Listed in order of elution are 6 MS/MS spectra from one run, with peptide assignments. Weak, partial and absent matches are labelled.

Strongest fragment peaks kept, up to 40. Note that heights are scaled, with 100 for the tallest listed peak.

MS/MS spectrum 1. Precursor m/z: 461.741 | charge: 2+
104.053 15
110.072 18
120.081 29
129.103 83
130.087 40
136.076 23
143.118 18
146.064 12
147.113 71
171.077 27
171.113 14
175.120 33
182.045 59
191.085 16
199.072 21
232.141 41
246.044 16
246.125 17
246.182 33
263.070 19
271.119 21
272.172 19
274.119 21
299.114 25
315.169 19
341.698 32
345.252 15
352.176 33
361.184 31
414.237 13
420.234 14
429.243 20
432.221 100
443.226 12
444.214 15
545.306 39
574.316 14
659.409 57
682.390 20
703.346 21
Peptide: DM[+15.9949]SNLVVK via the M+1 peak
How sure: almost certain, 99%
Peak assignments:
| m/z | ion |
|---|---|
| 129.103 | y1-H2O |
| 147.113 | y1 |
| 659.409 | y6 |
| 130.087 | y1-NH3 |
| 246.182 | y2 |
| 199.072 | b2-CH4SO |
| 429.243 | p-CH4SO++ |
| 263.070 | b2 |
| 315.169 | SNL internal |
| 104.053 | imm. M |
| 345.252 | y3 |
| 414.237 | SNLV internal |

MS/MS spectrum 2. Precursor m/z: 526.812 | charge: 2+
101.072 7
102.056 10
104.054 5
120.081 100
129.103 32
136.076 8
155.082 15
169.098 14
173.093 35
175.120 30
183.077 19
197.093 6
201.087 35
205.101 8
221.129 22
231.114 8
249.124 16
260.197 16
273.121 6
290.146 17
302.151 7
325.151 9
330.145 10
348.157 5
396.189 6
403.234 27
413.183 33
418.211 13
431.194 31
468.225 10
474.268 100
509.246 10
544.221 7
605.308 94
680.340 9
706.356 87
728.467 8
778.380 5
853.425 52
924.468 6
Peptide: [+42.0106]-GPQAANVIKI
How sure: less likely, 35%
Peak assignments:
| m/z | ion |
|---|---|
| 260.197 | y2 |
| 169.098 | a2 |
| 325.151 | b3 |
| 680.340 | b7 |
| 728.467 | y7 |
| 101.072 | imm. Q |
| 396.189 | b4 |
| 197.093 | b2 |

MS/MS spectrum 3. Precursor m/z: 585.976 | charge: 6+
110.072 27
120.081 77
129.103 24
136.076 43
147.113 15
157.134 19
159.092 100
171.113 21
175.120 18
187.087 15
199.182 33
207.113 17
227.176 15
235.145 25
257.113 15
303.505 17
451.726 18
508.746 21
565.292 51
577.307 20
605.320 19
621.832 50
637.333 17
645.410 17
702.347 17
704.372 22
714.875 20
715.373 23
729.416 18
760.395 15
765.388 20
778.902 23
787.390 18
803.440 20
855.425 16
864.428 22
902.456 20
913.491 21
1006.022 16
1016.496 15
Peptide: FSTITHSVTPPHHPTSILGAWIINHQYEAVR via the M+1 peak
How sure: highly likely, 90%
Peak assignments:
| m/z | ion |
|---|---|
| 159.092 | imm. W |
| 120.081 | imm. F |
| 565.292 | y9++ |
| 621.832 | y10++ |
| 136.076 | imm. Y |
| 199.182 | IL-CO internal |
| 110.072 | imm. H |
| 778.902 | y13++ |
| 715.373 | y11++ isotope |
| 864.428 | b16++ |
| 508.746 | y8++ |
| 171.113 | LG internal |
| 765.388 | y6 |
| 902.456 | y7 |
| 714.875 | y11++ |
| 451.726 | y7++ |
| 175.120 | y1 |
| 637.333 | y5 |
| 207.113 | a2 |
| 1006.022 | b19++ |
| 855.425 | b8-H2O |
| 1016.496 | y8 |
| 227.176 | IL internal |

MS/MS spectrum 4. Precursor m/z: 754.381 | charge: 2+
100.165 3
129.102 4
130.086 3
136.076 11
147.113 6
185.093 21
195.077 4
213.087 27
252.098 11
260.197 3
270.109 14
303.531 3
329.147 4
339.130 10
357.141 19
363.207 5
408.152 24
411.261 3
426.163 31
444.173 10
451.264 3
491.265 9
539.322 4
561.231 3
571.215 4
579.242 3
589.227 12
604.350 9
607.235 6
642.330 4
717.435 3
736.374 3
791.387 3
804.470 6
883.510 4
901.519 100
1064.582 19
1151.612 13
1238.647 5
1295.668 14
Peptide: LAIEMASPFGWER via the M+1 peak
How sure: about even, 60%
Alternative assignments: EEVRELQQSFSR - less likely, 15%
The fragments do not clearly separate these candidates.
Peak assignments (first sequence):
| m/z | ion |
|---|---|
| 791.387 | y6 |

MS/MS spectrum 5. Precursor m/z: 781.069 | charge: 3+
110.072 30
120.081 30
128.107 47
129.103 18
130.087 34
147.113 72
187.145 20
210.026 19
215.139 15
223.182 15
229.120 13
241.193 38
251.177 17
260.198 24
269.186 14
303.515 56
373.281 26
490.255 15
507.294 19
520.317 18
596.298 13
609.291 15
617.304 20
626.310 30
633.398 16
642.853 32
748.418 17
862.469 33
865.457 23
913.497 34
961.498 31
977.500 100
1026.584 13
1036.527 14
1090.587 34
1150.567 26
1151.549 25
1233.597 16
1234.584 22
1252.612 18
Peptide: [+42.0106]-IITHPNFNGNTLDNDIM[+15.9949]LIK
How sure: more likely than not, 75%
Peak assignments:
| m/z | ion |
|---|---|
| 977.500 | y8 |
| 147.113 | y1 |
| 128.107 | a1 |
| 241.193 | a2 |
| 913.497 | y8-CH4SO |
| 1090.587 | y9 |
| 130.087 | y1-NH3 |
| 862.469 | y7 |
| 961.498 | b8-H2O |
| 120.081 | imm. F |
| 110.072 | imm. H |
| 626.310 | b11++ |
| 373.281 | y3 |
| 1150.567 | b10 |
| 260.198 | y2 |
| 865.457 | b7 |
| 1234.584 | b11-NH3 |
| 187.145 | y3++ |
| 617.304 | b11-H2O++ |
| 507.294 | b4 |
| 129.103 | y1-H2O |
| 520.317 | y4 |
| 251.177 | b2-H2O |
| 633.398 | y5 |
| 1233.597 | b11-H2O |
| 215.139 | IT internal |
| 490.255 | b8++ |
| 269.186 | b2 |
| 1036.527 | b9 |
| 1026.584 | y9-CH4SO |
| 229.120 | LD internal |

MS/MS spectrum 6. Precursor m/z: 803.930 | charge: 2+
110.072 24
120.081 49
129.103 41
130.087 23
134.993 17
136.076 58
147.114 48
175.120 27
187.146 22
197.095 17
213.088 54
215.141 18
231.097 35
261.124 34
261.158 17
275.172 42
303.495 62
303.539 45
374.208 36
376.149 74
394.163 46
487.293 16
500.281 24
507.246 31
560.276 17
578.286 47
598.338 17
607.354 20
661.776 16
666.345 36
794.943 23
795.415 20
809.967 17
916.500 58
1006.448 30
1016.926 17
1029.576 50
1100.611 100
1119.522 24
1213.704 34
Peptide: [+42.0106]-TSYIALIHYLDGAK
How sure: highly likely, 85%
Peak assignments:
| m/z | ion |
|---|---|
| 1100.611 | y10 |
| 376.149 | b3-H2O |
| 136.076 | imm. Y |
| 916.500 | y8 |
| 213.088 | b2-H2O |
| 1029.576 | y9 |
| 147.114 | y1 |
| 578.286 | b5 |
| 394.163 | b3 |
| 275.172 | y3 |
| 129.103 | y1-H2O |
| 666.345 | y6 |
| 231.097 | b2 |
| 1213.704 | y11 |
| 507.246 | b4 |
| 110.072 | imm. H |
| 130.087 | y1-NH3 |
| 607.354 | y11++ |
| 795.415 | p-NH3++ |
| 560.276 | b5-H2O |
| 598.338 | y11-H2O++ |

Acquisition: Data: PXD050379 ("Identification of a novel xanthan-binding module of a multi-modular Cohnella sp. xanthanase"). Species of origin: Cohnella sp. The sample: strain: 56 VKM B-36720; genome: JAZDQE000000000; material: culture supernatant (secretome); extract: in-gel tryptic digest. The peptides come from proteins digested with trypsin. Note that the data were acquired on Q Exactive HF with HCD fragmentation.